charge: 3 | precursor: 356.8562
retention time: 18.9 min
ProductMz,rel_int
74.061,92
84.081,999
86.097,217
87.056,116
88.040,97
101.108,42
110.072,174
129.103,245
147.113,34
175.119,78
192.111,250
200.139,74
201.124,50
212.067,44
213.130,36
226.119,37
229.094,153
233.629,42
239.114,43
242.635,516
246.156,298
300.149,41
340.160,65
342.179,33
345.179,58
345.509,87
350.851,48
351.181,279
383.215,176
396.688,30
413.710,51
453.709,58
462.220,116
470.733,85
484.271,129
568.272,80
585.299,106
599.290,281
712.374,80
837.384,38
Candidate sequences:
1. KNNIDTHAR: 99%
Mods: none | Theoretical neutral mass: 1067.5472 Da | Mass error: -0.4 ppm | Protein match: Nardilysin (NRDC, O43847) | Protein positions: 357-365 | Protein's organism: Homo sapiens | Precursor neutral mass: 1067.547 Da | Stretches of unproven order: none
Fragment ions:
ion	m/z
y1	175.119
y2	246.156
y3	383.215
y3++	192.111
y4++	242.635
y5	599.290
y5++	300.149
y6	712.374
y7++	413.710
y8++	470.733
b5	585.299
y4-H2O++	233.629
y8-NH3++	462.220
b2-NH3	226.119
b3-NH3	340.160
b5-NH3	568.272
a1	101.108
prec-H2O+++	350.851
prec-NH3+++	351.181
internal NN	229.094
internal TH	239.114
internal NNI	342.179
imm. T	74.061
imm. K-NH3	84.081
imm. L/I	86.097
imm. N	87.056
imm. D	88.040
imm. H	110.072

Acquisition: Taxon: Homo sapiens. Conditions of this sample: material: glioblastoma cell line cells. The fragmentation method was HCD.